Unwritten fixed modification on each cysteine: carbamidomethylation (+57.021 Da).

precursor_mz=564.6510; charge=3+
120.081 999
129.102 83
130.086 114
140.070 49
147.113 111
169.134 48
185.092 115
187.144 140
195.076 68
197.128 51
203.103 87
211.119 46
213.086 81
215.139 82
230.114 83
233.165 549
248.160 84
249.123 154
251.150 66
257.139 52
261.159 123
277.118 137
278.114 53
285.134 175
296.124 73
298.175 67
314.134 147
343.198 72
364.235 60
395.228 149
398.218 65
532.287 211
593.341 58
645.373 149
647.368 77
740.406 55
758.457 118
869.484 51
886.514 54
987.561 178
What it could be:
1) LFETTLTQILHFTK (99%)
PTMs: none
Chemical formula: C80H126N18O22
Theoretical neutral mass: 1690.9294 Da
Precursor mass error: +1.0 ppm
Observed mass: 1690.931 Da
Order taken from the database: L1-F2, E3-L6
What each peak is: y1 at 147.113, y2 at 248.160, y3 at 395.228, y4 at 532.287, y5 at 645.373, y6 at 758.457, y7 at 886.514, y8 at 987.561, b2 at 261.159, y1-18 at 129.102, y1-17 at 130.086, y7-17 at 869.484, a2 at 233.165, internal TT-18 at 185.092, internal TL-28 at 187.144, internal TL-18 at 197.128, internal TT at 203.103, internal TL at 215.139, internal TQ at 230.114, internal FT at 249.123, internal LH at 251.150, internal HF-28 at 257.139, internal FE at 277.118, internal HF at 285.134, internal LTQ at 343.198, internal ILH at 364.235, internal LHF at 398.218, imm. F at 120.081

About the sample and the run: Cleavage enzyme: trypsin. For these measurements the instrument was Q Exactive.